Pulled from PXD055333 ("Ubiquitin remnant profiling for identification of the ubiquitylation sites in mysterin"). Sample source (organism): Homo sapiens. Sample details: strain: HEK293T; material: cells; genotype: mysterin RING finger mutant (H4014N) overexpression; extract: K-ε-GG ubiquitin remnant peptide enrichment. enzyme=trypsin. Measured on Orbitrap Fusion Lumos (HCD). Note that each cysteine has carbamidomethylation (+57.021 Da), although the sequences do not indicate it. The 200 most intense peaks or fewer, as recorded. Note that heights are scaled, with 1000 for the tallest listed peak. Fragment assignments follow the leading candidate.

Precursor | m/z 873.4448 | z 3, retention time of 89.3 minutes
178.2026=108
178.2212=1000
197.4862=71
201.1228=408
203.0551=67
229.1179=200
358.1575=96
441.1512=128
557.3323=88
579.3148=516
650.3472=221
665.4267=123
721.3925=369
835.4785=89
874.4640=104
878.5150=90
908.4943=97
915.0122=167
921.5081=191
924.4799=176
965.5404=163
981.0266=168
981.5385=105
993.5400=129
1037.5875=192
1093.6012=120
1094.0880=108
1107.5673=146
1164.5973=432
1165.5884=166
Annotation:
201.1228	a2
229.1179	b2
358.1575	b3
579.3148	y5
650.3472	y6
721.3925	y7
915.0122	y17++
921.5081	y9
965.5404	y18++
1107.5673	y11
1164.5973	y12
Candidates:
* DLEDESTPIVK[GG]LGDASIAAPFTSK (confidence 90%)
Mods: a diglycine remnant of ubiquitin on K11; Elemental formula: C114H184N28O42; Monoisotopic mass: 2617.3123 Da; Mass error: +0.1 ppm; Bond coverage: 10 of 23; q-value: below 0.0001; Source protein: Endoplasmic reticulum transmembrane helix translocase (ATP13A1, Q9HD20)